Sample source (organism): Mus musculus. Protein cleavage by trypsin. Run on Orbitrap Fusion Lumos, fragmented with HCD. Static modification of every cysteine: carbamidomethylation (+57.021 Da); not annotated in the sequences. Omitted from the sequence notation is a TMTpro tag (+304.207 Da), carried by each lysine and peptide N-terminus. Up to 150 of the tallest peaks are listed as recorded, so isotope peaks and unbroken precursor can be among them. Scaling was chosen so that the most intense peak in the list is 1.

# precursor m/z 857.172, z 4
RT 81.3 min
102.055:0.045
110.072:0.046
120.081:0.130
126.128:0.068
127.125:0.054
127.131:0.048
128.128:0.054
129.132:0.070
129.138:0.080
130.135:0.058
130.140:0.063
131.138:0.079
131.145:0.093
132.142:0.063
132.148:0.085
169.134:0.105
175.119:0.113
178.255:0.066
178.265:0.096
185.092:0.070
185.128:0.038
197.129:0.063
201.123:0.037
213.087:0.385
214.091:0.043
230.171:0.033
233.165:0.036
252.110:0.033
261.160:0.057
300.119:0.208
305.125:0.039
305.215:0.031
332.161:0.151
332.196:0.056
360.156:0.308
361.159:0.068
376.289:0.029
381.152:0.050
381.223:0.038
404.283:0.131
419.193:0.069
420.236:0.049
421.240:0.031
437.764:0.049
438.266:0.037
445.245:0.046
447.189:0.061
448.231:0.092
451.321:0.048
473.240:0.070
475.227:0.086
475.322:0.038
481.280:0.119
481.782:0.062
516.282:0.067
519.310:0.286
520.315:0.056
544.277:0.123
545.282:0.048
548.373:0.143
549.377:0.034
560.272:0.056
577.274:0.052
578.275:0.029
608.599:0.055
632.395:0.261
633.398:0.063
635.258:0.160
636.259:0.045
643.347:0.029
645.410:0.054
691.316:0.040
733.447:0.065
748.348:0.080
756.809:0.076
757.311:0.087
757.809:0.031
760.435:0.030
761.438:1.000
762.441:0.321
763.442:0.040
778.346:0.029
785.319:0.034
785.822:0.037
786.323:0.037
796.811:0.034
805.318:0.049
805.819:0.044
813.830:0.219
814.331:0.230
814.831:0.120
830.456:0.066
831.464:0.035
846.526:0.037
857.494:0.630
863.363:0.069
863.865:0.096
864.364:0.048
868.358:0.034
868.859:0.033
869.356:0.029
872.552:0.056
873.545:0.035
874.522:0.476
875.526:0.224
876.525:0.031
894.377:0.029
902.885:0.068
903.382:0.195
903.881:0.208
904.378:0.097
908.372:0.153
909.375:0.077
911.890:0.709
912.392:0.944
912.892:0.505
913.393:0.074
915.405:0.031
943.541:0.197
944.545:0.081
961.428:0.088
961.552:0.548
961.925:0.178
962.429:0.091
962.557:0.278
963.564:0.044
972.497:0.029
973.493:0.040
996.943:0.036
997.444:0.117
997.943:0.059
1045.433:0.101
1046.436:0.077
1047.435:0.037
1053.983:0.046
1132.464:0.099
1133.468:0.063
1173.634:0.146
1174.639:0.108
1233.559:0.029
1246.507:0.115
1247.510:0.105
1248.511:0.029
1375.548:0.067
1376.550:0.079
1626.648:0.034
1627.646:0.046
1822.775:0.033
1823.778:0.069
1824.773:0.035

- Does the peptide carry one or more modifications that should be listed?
  None.

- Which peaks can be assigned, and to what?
  102.06	immonium E
110.07	immonium H
120.08	immonium F
126.13	reporter
127.13	reporter
127.13	reporter
128.13	reporter
129.13	reporter
129.14	reporter
130.14	reporter
130.14	reporter
131.14	reporter
131.15	reporter
132.14	reporter
132.15	reporter
169.13	int. VP-28
175.12	y1
185.09	int. SP
185.13	int. LA
197.13	int. VP
201.12	int. IS
213.09	int. PD
214.09	int. PD 13C
233.17	int. FL-28
252.11	int. GGH
261.16	int. FL
300.12	int. SPD
305.22	intact tag
332.20	int. FLA
360.16	int. PDF
361.16	int. PDF 13C
376.29	a1
381.15	int. HEN
404.28	b1
447.19	int. SPDF
448.23	int. PVGGH
473.24	int. PDFL
475.23	y4
519.31	b2
520.32	b2 13C
544.28	int. PDFLA
545.28	int. PDFLA 13C
577.27	int. PVGGHE
578.28	int. PVGGHE 13C
632.40	b3
633.40	b3 13C
635.26	y5
636.26	y5 13C
643.35	int. PDFLAV
733.45	a4
748.35	y6
756.81	y12(2+)
757.31	y12(2+) 13C
757.81	y12(2+) 13C2
761.44	b4
762.44	b4 13C
763.44	b4 13C2
785.32	y13(2+)
785.82	y13(2+) 13C
786.32	y13(2+) 13C2
805.32	y14-17(2+)
805.82	y14-17(2+) 13C
813.83	y14(2+)
814.33	y14(2+) 13C
814.83	y14(2+) 13C2
846.53	a5
863.36	y15(2+)
863.87	y15(2+) 13C
864.36	y15(2+) 13C2
874.52	b5
875.53	b5 13C
876.53	b5 13C2
902.89	y16-18(2+)
903.38	y16-17(2+)
903.88	y16-17(2+) 13C
904.38	y16-17(2+) 13C2
908.37	y7
909.38	y7 13C
911.89	y16(2+)
912.39	y16(2+) 13C
912.89	y16(2+) 13C2
913.39	y16(2+) 13C3
943.54	b6-18
944.55	b6-18 13C
961.43	y17(2+)
961.55	b6
961.93	y17(2+) 13C
962.43	y17(2+) 13C2
962.56	b6 13C
963.56	b6 13C2
996.94	y18(2+)
1045.43	y8
1046.44	y8 13C
1047.44	y8 13C2
1132.46	y9
1133.47	y9 13C
1173.63	b8
1174.64	b8 13C
1246.51	y10
1247.51	y10 13C
1248.51	y10 13C2
1375.55	y11
1376.55	y11 13C
1626.65	y14
1627.65	y14 13C
1822.78	y16
1823.78	y16 13C
1824.77	y16 13C2

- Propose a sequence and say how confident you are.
  VDLEISPDFLAVPVGGHENSHCICGNER
Conf.: near certain

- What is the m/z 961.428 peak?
  Assignment for m/z 961.428: y17(2+), i.e. the last 17 residues (VPVGGHENSHCICGNER), charge 2+.